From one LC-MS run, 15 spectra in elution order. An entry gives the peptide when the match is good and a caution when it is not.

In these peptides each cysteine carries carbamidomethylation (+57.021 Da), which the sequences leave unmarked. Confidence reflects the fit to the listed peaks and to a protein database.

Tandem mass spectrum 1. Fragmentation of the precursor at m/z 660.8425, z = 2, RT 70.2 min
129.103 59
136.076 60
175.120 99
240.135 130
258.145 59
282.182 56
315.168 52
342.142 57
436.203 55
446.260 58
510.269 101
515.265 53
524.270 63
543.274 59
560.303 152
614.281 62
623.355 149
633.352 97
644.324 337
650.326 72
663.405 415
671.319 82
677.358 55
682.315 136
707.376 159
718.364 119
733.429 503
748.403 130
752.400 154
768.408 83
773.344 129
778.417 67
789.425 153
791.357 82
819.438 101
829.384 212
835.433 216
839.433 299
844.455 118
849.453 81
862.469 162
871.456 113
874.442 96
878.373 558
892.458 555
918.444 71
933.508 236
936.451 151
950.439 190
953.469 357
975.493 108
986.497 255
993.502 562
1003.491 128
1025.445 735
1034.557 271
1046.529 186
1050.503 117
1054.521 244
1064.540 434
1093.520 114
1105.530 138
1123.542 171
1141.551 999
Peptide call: TGQTAEPAFASLK
Confidence in the match: fairly high
Explained peaks:
mz,ion
129.103,y1-H2O
733.429,y7
844.455,y8-H2O
862.469,y8
933.508,y9
1034.557,y10

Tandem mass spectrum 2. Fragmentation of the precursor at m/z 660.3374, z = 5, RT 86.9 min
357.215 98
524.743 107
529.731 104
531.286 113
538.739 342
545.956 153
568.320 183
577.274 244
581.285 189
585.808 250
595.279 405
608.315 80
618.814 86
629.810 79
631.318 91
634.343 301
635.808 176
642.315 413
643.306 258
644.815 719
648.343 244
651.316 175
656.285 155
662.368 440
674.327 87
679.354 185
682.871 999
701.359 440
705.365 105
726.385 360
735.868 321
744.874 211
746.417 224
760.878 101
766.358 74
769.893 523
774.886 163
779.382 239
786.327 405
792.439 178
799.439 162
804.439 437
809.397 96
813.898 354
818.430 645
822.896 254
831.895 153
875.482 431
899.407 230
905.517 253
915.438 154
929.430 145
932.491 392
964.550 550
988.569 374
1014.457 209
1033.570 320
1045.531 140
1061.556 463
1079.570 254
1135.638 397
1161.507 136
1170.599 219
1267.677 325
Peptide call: ECNRPQGPHLVLSSSPSSPPHYELRPEVK
Confidence in the match: fairly high
Explained peaks:
mz,ion
357.215,y3-H2O
529.731,b9-H2O++
538.739,b9++
545.956,y14+++
595.279,b10++
634.343,y10++
635.808,b11-H2O++
644.815,b11++
682.871,y11++
701.359,b12++
726.385,y12++
735.868,b13-H2O++
744.874,b13++
779.382,b14-H2O++
818.430,y14++
822.896,b15-H2O++
915.438,b17-NH3++
1033.570,y8
1267.677,y10

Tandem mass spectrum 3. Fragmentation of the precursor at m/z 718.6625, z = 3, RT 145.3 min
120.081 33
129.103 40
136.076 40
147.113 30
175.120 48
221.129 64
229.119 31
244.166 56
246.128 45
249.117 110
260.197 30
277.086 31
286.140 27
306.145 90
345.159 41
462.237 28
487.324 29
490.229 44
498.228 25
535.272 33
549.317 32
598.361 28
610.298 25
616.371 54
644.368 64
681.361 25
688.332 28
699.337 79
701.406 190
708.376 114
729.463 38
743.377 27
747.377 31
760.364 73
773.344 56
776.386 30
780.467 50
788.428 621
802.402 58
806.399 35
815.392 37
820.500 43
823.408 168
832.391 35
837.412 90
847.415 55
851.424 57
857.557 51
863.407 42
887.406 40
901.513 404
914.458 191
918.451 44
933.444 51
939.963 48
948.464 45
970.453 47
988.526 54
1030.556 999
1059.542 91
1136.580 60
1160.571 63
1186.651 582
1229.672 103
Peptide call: M[+15.9949]ETMDDWDQEKLEQVIK
Confidence in the match: medium
Lower-ranked matches: METM[+15.9949]DDWDQEKLEQVIK (very low)
Explained peaks under the best match:
mz,ion
129.103,y1-H2O
147.113,y1
244.166,y4++
260.197,y2
277.086,b2
487.324,y4
549.317,y9-NH3++
598.361,y5-H2O
616.371,y5
708.376,y11++
729.463,y6
823.408,y13++
857.557,y7
1229.672,y10
Probably mixed in: TFGVEISGGVLAER [z=2] - y1 175.120, b3 306.145, y8 788.428, y9 901.513, y10 1030.556, y12 1186.651

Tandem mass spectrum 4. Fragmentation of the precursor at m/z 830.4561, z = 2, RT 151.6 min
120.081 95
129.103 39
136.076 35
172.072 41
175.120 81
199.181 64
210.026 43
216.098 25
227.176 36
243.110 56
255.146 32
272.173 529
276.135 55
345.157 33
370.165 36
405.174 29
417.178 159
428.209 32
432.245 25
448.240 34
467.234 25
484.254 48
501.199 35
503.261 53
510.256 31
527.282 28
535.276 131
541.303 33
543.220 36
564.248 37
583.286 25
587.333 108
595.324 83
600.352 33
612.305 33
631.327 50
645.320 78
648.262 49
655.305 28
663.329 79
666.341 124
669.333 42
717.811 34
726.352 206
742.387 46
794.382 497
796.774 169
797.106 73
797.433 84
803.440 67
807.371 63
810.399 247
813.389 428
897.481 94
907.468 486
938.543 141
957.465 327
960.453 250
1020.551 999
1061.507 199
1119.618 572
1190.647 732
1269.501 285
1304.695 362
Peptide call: LLENAVLLYQGAEAR
Confidence in the match: high
Explained peaks:
mz,ion
136.076,imm(Y)
175.120,y1
199.181,a2
227.176,b2
503.261,y5
541.303,b5
794.382,y7
907.468,y8
1020.551,y9
1119.618,y10
1190.647,y11
1304.695,y12

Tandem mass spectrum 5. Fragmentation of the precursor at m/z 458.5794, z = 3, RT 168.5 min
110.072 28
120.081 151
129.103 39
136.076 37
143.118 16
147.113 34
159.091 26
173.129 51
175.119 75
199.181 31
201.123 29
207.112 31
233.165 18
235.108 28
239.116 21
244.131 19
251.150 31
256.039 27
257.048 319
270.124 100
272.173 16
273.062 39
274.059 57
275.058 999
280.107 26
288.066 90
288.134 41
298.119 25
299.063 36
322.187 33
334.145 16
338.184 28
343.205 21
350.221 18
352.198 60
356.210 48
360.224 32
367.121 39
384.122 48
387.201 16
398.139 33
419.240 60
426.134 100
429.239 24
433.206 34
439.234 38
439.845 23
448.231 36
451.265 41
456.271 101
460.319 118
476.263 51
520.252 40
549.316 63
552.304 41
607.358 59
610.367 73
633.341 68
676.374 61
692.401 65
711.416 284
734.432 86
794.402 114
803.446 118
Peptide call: EWFSITHLVNK
Confidence in the match: high
Explained peaks:
mz,ion
110.072,imm(H)
120.081,imm(F)
129.103,y1-H2O
147.113,y1
159.091,imm(W)
244.131,y2-NH3
288.134,a2
298.119,b2-H2O
356.210,y6++
360.224,y3
456.271,y8++
610.367,y5
711.416,y6

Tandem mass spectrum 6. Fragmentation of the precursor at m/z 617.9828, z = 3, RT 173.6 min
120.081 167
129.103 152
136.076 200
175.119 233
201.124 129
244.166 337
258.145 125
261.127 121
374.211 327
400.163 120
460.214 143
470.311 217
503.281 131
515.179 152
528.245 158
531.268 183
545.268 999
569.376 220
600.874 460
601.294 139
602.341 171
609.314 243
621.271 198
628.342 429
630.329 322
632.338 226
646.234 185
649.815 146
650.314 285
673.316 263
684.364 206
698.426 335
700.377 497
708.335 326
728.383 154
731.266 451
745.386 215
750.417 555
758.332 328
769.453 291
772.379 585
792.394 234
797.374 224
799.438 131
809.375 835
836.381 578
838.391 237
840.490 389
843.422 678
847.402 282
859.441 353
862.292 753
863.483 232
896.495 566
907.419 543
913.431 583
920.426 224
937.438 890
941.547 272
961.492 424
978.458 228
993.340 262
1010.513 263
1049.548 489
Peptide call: CLGSLVATLQTYPGSER
Confidence in the match: fairly high
Explained peaks:
mz,ion
136.076,imm(Y)
175.119,y1
258.145,int(LGS)
400.163,b4-H2O
460.214,y8-H2O++
528.245,y5-NH3
531.268,b5
545.268,y5
630.329,b6
708.335,y6
809.375,y7
920.426,y8-NH3
937.438,y8

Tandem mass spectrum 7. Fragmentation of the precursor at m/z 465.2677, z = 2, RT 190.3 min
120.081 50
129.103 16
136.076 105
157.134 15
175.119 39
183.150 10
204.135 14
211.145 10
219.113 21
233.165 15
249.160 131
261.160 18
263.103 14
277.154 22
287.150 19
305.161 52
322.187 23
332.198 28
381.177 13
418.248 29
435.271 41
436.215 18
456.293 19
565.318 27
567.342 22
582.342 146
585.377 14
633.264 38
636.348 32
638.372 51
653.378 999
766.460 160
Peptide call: YIAFLFR
Confidence in the match: high
Explained peaks:
mz,ion
120.081,imm(F)
136.076,imm(Y)
175.119,y1
219.113,int(AF)
233.165,int(FL-CO)
249.160,a2
261.160,int(FL)
277.154,b2
305.161,y2-NH3
322.187,y2
332.198,int(IAF)
418.248,y3-NH3
435.271,y3
565.318,y4-NH3
582.342,y4
636.348,y5-NH3
653.378,y5
766.460,y6

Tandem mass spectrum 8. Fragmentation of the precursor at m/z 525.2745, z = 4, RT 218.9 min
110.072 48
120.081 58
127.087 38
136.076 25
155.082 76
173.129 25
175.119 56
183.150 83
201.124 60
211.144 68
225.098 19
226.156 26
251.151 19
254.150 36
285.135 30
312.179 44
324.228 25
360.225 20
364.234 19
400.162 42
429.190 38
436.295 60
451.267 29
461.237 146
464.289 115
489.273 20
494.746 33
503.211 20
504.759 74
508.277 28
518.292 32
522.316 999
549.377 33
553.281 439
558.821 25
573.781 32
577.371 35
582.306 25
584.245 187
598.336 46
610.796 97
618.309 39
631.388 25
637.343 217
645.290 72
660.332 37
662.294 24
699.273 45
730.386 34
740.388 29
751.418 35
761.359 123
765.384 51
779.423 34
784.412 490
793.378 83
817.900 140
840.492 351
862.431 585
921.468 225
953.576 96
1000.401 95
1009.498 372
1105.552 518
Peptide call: GPVPLLSDVDPSHFDPLHR
Confidence in the match: high
Explained peaks:
mz,ion
110.072,imm(H)
120.081,imm(F)
127.087,a2
155.082,b2
175.119,y1
183.150,int(PL-CO)
211.144,int(PL)
225.098,int(SH)
226.156,a3
251.151,int(LH)
254.150,b3
285.135,int(HF)
312.179,y2
324.228,int(PLL)
400.162,int(HFD)
436.295,a5
461.237,y7++
464.289,b5
504.759,y8++
522.316,y4
549.377,a6
553.281,y9++
577.371,b6
584.245,int(PSHFD)
610.796,y10++
637.343,y5
660.332,y11++
761.359,y13++
779.423,b8
784.412,y6
817.900,y14++
921.468,y7
1105.552,y9
Probably mixed in: LSLLHFPFEEAAAK [z=3] - b2 201.124, y4 360.225, y6 618.309, y7 765.384, y8 862.431, y9 1009.498

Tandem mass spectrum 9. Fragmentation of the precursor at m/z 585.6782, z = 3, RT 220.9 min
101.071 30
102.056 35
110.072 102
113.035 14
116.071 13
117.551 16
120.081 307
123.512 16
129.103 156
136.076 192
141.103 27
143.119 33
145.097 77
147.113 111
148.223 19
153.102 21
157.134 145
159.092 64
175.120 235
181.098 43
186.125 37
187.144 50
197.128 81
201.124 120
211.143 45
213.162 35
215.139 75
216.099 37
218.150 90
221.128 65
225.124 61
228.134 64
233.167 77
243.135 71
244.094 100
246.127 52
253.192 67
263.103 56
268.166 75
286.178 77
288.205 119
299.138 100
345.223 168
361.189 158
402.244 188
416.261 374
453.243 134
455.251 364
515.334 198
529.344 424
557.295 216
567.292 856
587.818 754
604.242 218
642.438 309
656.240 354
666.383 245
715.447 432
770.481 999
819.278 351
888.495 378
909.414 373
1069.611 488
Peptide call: TALAAAGLTNTGALIAGLR
Confidence in the match: fairly high
Explained peaks:
mz,ion
145.097,a2
175.120,y1
268.166,b3-H2O
286.178,b3
288.205,y2
345.223,y3
416.261,y4
529.344,y5
642.438,y6
770.481,y8
1069.611,y11-NH3

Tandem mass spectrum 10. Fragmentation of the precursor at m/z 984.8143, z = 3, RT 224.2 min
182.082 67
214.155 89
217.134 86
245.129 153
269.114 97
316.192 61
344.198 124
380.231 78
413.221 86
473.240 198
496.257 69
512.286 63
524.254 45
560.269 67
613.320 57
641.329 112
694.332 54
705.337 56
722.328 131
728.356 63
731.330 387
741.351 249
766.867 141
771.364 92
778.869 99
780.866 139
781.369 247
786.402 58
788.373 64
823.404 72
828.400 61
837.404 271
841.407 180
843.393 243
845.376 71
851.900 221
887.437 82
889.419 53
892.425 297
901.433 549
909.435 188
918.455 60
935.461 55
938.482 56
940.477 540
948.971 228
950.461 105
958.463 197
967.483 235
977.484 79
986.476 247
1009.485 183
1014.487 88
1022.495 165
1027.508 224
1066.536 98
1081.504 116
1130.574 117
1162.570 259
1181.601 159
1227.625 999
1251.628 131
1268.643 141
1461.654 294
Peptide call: QIPGPKPGCFVSGTM[+15.9949]EVLEPAPFVESY
Confidence in the match: fairly high
Explained peaks:
mz,ion
182.082,y1
214.155,a2
269.114,y2
344.198,int(PFV)
380.231,int(PGPK)
413.221,int(PAPF)
473.240,int(PFVE)
512.286,int(PAPFV)
560.269,int(PFVES)
641.329,int(PAPFVE)
705.337,b14-NH3++
741.351,y6
778.869,b15-NH3++
843.393,b16-NH3++
851.900,b16++
892.425,b17-H2O++
901.433,b17++
909.435,y8
918.455,b9-NH3
948.971,b18-H2O++
1022.495,b19++
1181.601,b11
1251.628,b12-NH3
1268.643,b12

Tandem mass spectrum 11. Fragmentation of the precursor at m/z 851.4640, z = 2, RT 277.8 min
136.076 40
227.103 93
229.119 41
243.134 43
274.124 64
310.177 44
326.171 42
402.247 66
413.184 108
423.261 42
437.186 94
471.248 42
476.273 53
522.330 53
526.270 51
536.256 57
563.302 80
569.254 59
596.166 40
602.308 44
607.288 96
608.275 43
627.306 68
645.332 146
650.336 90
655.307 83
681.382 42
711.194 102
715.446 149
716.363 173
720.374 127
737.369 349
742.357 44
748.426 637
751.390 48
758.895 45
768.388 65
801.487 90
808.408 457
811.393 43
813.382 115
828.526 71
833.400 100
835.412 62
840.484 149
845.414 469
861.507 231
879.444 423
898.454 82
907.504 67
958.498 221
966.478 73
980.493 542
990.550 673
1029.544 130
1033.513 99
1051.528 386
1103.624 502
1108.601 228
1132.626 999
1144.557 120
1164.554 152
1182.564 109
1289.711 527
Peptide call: VSPEWLEIPEVLYK
Confidence in the match: high
Explained peaks:
mz,ion
136.076,imm(Y)
310.177,y2
326.171,int(PEV)
413.184,int(PEW)
423.261,y3
522.330,y4
526.270,int(PEWL)
655.307,int(PEWLE)
748.426,y6
768.388,int(PEWLEI)
861.507,y7
990.550,y8
1103.624,y9
1289.711,y10
Probably mixed in: LCYVALDFEQEMATAASSSSLEK [z=3] - b2 274.124, b3 437.186, y4 476.273, b4 536.256, y5 563.302, b5 607.288, y6 650.336, b6 720.374, y7 737.369, y8 808.408, y9 879.444, y10 980.493, y11 1051.528, y12 1182.564

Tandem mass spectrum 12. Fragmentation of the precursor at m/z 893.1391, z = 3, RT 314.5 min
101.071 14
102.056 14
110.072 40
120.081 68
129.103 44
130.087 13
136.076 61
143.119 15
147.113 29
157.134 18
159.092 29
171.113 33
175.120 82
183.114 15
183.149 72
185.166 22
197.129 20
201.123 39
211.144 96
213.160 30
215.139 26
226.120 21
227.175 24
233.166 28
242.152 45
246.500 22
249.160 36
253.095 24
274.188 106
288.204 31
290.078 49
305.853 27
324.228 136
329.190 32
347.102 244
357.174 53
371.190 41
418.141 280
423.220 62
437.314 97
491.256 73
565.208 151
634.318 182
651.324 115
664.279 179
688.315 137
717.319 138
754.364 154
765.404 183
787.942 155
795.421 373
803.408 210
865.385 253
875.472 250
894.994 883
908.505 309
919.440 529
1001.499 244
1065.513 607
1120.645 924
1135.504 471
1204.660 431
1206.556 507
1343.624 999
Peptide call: LPLLLDLDNTLLHAQAASATGCDVR
Confidence in the match: fairly high
Explained peaks:
mz,ion
101.071,imm(Q)
110.072,imm(H)
175.120,y1
183.149,a2
211.144,b2
274.188,y2
324.228,b3
437.314,b4
865.385,y8
1206.556,y12
1343.624,y13

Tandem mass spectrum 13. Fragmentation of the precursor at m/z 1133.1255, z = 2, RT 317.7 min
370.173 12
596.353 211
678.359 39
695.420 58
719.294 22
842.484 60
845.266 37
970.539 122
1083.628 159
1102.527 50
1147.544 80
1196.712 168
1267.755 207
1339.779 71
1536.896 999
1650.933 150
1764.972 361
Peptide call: GSTAALGGNPTAALLQFVPGLGPR
Confidence in the match: fairly high
Explained peaks:
mz,ion
370.173,b5-H2O
596.353,y6
695.420,y7
842.484,y8
970.539,y9
1083.628,y10
1196.712,y11
1267.755,y12
1536.896,y15
1650.933,y16
1764.972,y18

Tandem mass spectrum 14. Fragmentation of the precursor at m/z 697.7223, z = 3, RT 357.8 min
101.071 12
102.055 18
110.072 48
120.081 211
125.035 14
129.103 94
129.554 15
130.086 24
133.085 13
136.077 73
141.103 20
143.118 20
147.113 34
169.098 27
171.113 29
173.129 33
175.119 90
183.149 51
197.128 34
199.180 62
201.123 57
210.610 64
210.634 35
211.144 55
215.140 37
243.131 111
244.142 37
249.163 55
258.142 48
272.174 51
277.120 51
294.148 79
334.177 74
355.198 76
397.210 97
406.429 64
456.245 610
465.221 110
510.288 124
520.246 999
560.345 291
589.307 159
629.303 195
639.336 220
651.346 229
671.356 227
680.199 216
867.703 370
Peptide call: YGIILLPEGLIEFIPEM[+15.9949]K
Confidence in the match: fairly high
Explained peaks:
mz,ion
102.055,imm(E)
120.081,imm(F)
129.103,y1-H2O
130.086,y1-NH3
136.077,imm(Y)
147.113,y1
277.120,y2-NH3
294.148,y2
334.177,b3
397.210,int(LPEG)
456.245,y4-CH4SO
520.246,y4
560.345,b5
639.336,int(PEGLIE)

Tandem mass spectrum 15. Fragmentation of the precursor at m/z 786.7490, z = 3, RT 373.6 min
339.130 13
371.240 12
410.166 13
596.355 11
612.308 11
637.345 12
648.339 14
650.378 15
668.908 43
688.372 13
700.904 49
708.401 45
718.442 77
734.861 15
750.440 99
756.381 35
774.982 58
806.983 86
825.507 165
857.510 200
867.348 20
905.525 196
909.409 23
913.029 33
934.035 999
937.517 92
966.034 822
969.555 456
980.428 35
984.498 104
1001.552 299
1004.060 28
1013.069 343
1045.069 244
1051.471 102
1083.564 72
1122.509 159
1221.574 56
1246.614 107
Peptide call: DGPSAGCTIVTALLSLAM[+15.9949]GRPVR
Confidence in the match: fairly high
Explained peaks:
mz,ion
339.130,b4-H2O
371.240,y3
410.166,b5-H2O
650.378,y12++
668.908,y13-CH4SO++
700.904,y13++
718.442,y14-CH4SO++
750.440,y14++
774.982,y15-CH4SO++
806.983,y15++
825.507,y16-CH4SO++
857.510,y16++
905.525,y17-CH4SO++
934.035,y18-CH4SO++
937.517,y17++
966.034,y18++
969.555,y19-CH4SO++
1001.552,y19++
1013.069,y20-CH4SO++
1045.069,y20++
1083.564,b22-H2O++
Probably mixed in: ILDEHADDAAAVLLVFAQYVEVCHALQK [z=4] - y5 596.355, y6 756.381, b9 980.428, y8 984.498, b10 1051.471, b11 1122.509, b12 1221.574

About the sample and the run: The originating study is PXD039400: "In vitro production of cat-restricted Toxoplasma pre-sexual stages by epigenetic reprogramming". Organisms in this study: Homo sapiens and Toxoplasma gondii RH. The sample: strain: RH AP2XII-1 mAID / AP2XI-2 mAID; material: infected human foreskin fibroblast cells; genotype: AP2XII-1 and AP2XI-2 conditional double knockdown (auxin-inducible degron); treatment: indole-3-acetic acid (AP2 depletion); time: 48 h; medium: DMEM with 10% fetal bovine serum. Digestion of the proteins employed trypsin. MS used: Q Exactive HF.